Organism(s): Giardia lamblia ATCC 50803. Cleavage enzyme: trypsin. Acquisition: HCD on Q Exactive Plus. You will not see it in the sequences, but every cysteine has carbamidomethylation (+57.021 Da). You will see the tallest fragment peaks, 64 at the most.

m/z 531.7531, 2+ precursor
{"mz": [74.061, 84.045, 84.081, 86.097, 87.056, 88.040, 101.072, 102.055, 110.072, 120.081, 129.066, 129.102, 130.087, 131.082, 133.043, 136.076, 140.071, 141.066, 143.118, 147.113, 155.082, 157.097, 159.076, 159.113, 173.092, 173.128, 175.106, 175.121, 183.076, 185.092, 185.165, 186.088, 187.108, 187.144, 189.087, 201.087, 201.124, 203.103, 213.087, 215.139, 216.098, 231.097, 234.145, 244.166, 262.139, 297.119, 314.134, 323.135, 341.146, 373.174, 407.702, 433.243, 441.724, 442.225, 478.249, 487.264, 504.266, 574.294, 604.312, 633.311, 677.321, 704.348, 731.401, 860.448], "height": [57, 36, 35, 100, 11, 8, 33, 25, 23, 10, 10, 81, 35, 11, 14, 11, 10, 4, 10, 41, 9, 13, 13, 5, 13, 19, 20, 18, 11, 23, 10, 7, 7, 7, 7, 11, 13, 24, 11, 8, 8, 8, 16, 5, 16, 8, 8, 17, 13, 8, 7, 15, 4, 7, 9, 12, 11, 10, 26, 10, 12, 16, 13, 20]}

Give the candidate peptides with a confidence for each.
ETQAEIEDK
Estimated confidence: firm, 99%

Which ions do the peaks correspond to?
74.061 imm. T | 84.045 imm. E-H2O | 84.081 imm. K-NH3 | 86.097 imm. L/I | 88.040 imm. D | 101.072 imm. Q | 102.055 a1 | 129.102 y1-H2O | 130.087 y1-NH3 | 147.113 y1 | 203.103 a2 | 213.087 b2-H2O | 231.097 b2 | 262.139 y2 | 341.146 b3-H2O | 373.174 y3-H2O | 407.702 y7-H2O(2+) | 504.266 y4 | 633.311 y5 | 704.348 y6

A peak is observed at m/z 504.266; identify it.
The signal at m/z 504.266 corresponds to y4, namely the last 4 residues (IEDK), charge 1+.

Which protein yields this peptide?
Ankyrin repeat protein 3 (GL50803_0040831, A0A644EZ15, Giardia intestinalis), residues 1520 to 1528.